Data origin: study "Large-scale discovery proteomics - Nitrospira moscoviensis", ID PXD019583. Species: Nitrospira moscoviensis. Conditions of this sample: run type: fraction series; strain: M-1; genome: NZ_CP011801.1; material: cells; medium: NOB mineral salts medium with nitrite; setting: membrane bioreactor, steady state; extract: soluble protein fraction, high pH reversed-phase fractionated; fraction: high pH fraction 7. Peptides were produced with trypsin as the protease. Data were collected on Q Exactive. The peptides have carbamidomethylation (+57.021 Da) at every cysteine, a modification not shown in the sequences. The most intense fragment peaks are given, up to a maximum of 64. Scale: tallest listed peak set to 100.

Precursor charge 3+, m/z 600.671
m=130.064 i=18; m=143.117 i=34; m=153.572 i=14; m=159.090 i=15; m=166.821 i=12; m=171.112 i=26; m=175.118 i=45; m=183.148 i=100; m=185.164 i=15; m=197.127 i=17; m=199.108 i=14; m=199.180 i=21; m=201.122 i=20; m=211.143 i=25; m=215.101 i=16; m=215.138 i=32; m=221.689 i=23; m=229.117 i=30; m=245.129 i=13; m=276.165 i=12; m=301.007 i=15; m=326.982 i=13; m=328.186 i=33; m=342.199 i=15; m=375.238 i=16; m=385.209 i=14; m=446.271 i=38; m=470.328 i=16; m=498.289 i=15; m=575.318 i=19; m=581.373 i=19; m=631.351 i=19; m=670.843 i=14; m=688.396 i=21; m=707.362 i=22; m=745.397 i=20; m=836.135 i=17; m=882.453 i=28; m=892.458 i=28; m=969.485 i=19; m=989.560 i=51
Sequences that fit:
* VDILVGLPTFNNAATVR: 99%
Elemental formula: C81H134N22O24
Theoretical neutral mass: 1798.9941 Da
Matched intensity: 24%
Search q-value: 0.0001
Precursor neutral mass: 1798.991 Da
Fragment assignments: y1 (175.118), y3 (375.238), y4 (446.271), y6 (631.351), y7 (745.397), y8 (892.458), b2 (215.101), b3 (328.186), int DIL (342.199)